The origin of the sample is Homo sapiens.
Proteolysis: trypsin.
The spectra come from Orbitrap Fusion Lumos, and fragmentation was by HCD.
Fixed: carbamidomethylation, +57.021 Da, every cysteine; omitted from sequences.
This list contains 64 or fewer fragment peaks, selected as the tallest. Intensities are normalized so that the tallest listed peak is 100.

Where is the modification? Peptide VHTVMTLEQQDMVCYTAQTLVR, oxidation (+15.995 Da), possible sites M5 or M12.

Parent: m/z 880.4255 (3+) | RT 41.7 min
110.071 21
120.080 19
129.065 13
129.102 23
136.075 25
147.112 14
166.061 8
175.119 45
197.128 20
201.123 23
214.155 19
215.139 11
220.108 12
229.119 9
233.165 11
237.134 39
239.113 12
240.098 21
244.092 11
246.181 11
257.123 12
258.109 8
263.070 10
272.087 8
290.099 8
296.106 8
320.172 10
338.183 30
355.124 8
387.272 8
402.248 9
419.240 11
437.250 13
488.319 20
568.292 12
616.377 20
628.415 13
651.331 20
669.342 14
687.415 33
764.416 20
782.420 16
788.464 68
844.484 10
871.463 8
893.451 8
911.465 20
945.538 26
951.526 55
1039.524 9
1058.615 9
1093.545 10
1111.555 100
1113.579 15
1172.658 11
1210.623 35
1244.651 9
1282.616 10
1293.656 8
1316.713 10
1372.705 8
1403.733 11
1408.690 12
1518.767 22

The modification sits at M12, so the peptide is VHTVMTLEQQDM[Oxidation]VCYTAQTLVR. Looking at b6 at 669.342, b7 at 782.420 and b8 at 911.465, the match is with M12, not with M5.

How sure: very high, 99%
Peak labels: y9 at 1111.555, y7 at 788.464, y8 at 951.526, y1 at 175.119, b2 at 237.134, y10 at 1210.623, y6 at 687.415, b3 at 338.183, imm Y at 136.075, int TV at 201.123, int EQ-H2O at 240.098, imm H at 110.071, b6-H2O at 651.331, y4 at 488.319, y5 at 616.377, b8 at 911.465, b7-H2O at 764.416, int TL-H2O at 197.128, b7 at 782.420, b6 at 669.342, b4 at 437.250, b5 at 568.292, int HT at 239.113, y12-CH4SO at 1408.690, int QQ at 257.123, b4-H2O at 419.240, int TL at 215.139, int QD at 244.092, b11 at 1282.616, int DM[Oxidation] at 263.070, b3-H2O at 320.172, y9-H2O at 1093.545, b9 at 1039.524, y11-CH4SO at 1293.656, int EQ at 258.109, b8-H2O at 893.451, y3 at 387.272